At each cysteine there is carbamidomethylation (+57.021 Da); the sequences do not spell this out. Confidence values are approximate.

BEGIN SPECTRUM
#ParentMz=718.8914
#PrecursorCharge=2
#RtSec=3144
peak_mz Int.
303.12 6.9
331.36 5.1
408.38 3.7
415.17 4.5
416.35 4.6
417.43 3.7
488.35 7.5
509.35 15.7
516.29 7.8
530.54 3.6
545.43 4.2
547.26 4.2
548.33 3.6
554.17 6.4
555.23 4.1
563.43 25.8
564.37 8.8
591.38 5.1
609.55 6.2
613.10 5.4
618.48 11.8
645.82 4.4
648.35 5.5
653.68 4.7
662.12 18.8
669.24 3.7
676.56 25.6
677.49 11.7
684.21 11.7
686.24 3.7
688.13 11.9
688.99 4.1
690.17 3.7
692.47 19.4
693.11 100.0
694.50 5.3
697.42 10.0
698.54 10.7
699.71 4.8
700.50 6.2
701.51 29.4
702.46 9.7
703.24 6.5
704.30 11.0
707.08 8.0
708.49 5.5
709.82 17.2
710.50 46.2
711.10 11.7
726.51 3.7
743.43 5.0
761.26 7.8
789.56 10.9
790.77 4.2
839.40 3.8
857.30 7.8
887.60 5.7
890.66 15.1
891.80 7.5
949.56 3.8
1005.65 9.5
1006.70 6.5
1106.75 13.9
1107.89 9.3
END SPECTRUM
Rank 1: NSETDTIIFIRK, secure
Molecular formula: C63H105N17O21
Share of listed intensity explained: 33%
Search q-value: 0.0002
Protein: Myosin-binding protein C, slow-type (Mybpc1, A0A571BEN1)
Species: Mus musculus
Assigned peaks:
m/z 563.43: y4
m/z 676.56: y5
m/z 662.12: y11^2
m/z 709.82: parent-H2O^2
m/z 890.66: y7
m/z 1106.75: y9
m/z 618.48: y10^2
m/z 677.49: y5 iso1
m/z 789.56: y6
m/z 1005.65: y8
m/z 1107.89: y9 iso1
m/z 564.37: y4 iso1
m/z 891.80: y7 iso1
m/z 1006.70: y8 iso1
m/z 648.35: b6
m/z 743.43: b7-H2O
m/z 416.35: y3
m/z 415.17: b4-NH3
m/z 547.26: b5
m/z 545.43: y4-H2O

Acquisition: In terms of species, the sample is from Mus musculus. The peptides result from digestion with trypsin. These are CID spectra acquired on LTQ Orbitrap Elite. Low-resolution MS/MS; allow 0.5 m/z on fragment masses.